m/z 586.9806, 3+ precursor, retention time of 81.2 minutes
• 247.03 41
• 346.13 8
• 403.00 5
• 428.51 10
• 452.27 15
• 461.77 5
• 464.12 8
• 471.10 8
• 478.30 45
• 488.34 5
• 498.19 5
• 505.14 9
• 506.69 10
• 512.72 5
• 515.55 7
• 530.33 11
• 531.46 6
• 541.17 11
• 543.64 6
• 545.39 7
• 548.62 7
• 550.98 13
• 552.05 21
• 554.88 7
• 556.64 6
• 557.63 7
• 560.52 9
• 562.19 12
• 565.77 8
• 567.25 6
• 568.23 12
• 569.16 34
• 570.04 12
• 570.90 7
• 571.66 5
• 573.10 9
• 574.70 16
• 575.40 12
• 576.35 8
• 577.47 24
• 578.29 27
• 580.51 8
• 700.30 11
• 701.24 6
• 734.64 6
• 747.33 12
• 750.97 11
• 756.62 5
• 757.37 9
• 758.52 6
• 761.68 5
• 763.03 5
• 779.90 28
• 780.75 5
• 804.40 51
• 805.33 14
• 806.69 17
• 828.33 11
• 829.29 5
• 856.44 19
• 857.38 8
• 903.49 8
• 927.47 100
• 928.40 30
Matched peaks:
804.40 → y7
478.30 → b10(2+)
779.90 → y15(2+)
856.44 → b9
452.27 → y8(2+)
805.33 → y7 isotope
747.33 → y6
700.30 → b7
530.33 → y10(2+)
506.69 → b11(2+)
757.37 → b8
857.38 → b9 isotope
903.49 → y8
545.39 → y4
701.24 → b7 isotope
758.52 → b8 isotope
488.34 → b5
Call: SIDGDLVGVVGDSWVLK 0.99
Monoisotopic mass: 1757.9200 Da | Error: +0.0 ppm | Share of listed intensity explained: 31% | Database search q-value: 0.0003 | Stretches of unproven order: S1-I2, D3-D5, L6-V7, D12-S13, W14-K17

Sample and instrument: The sample was digested using trypsin. Peptides were fragmented with CID. Expect fragment mass errors of up to 0.5 m/z.